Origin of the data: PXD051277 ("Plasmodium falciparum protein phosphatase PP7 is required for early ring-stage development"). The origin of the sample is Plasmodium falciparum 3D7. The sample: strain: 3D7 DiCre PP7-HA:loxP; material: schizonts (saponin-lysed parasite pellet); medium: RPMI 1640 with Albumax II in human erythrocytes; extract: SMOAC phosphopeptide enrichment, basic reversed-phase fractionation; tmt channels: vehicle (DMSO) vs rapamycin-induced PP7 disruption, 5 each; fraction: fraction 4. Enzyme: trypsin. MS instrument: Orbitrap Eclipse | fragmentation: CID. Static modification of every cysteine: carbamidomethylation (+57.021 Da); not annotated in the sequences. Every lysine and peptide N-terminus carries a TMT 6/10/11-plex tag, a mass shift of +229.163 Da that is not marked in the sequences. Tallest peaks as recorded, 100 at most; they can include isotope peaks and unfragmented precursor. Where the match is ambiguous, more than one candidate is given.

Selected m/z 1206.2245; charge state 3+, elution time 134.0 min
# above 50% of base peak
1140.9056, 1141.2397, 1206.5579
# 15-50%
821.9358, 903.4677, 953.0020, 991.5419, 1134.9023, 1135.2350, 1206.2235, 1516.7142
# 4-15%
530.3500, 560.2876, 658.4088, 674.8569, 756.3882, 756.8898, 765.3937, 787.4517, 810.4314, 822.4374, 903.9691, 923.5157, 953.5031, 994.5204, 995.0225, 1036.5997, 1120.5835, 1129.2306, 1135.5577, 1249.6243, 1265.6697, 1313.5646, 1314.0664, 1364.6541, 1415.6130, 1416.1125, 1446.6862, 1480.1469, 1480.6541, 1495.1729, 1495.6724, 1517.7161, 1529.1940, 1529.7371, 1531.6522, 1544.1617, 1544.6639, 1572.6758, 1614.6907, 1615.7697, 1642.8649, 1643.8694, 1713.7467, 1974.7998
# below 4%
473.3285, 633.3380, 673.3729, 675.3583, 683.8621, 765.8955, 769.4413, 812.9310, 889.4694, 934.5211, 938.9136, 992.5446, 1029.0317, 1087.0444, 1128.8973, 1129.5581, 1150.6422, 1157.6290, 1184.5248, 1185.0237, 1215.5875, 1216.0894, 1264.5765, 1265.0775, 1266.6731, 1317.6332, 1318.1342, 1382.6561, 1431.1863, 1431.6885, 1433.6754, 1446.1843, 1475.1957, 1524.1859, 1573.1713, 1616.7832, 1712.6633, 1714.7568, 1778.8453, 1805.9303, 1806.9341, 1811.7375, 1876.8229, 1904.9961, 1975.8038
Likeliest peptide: SQDIHILNDTYLYVT(+79.97)S(+79.97)DEEGFEQGPK
Conf.: very high
Close rivals: none close
Elemental formula: C148[13C]8H238N34[15N]2O58P2; Calculated mass: 3615.6465 Da; Precursor error: +1.4 ppm; Matched intensity: 62%; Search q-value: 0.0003; Taxon: Plasmodium falciparum
Assignments: 473.3285: y2, 530.3500: y3, 560.2876: b3, 633.3380: b9²⁺, 658.4088: y4, 673.3729: b4, 674.8569: b10-H2O²⁺, 675.3583: b10-H2O²⁺+i, 683.8621: b10²⁺, 756.3882: b11-H2O²⁺, 756.8898: b11-H2O²⁺+i, 765.3937: b11²⁺, 765.8955: b11²⁺+i, 769.4413: y5-H2O, 787.4517: y5, 810.4314: b5, 812.9310: b12-H2O²⁺, 821.9358: b12²⁺, 822.4374: b12²⁺+i, 903.4677: b13²⁺, 903.9691: b13²⁺+i, 923.5157: b6, 934.5211: y6, 938.9136: y14-H3PO4²⁺, 953.0020: b14²⁺, 953.5031: b14²⁺+i, 991.5419: y7, 992.5446: y7+i, 994.5204: b15-H3PO4²⁺, 995.0225: b15-H3PO4²⁺+i, 1036.5997: b7, 1120.5835: y8, 1150.6422: b8, 1184.5248: b17²⁺, 1185.0237: b17²⁺+i, 1206.2235: precursor³⁺, 1206.5579: precursor³⁺+i, 1249.6243: y9, 1264.5765: b19-H3PO4²⁺, 1265.0775: b19-H3PO4²⁺+i, 1265.6697: b9, 1266.6731: b9+i, 1313.5646: b19²⁺, 1314.0664: b19²⁺+i, 1364.6541: y10, 1415.6130: b21²⁺, 1416.1125: b21²⁺+i, 1433.6754: y11-H3PO4, 1495.1729: b23-H3PO4²⁺, 1495.6724: b23-H3PO4²⁺+i, 1529.1940: y23²⁺, 1531.6522: y11, 1544.1617: b23²⁺, 1544.6639: b23²⁺+i, 1572.6758: b24²⁺, 1573.1713: b24²⁺+i, 1614.6907: y12-H3PO4, 1642.8649: b12, 1643.8694: b12+i, 1712.6633: y12, 1713.7467: y13-H3PO4, 1714.7568: y13-H3PO4+i, 1805.9303: b13, 1806.9341: b13+i, 1811.7375: y13, 1876.8229: y14-H3PO4, 1904.9961: b14, 1974.7998: y14, 1975.8038: y14+i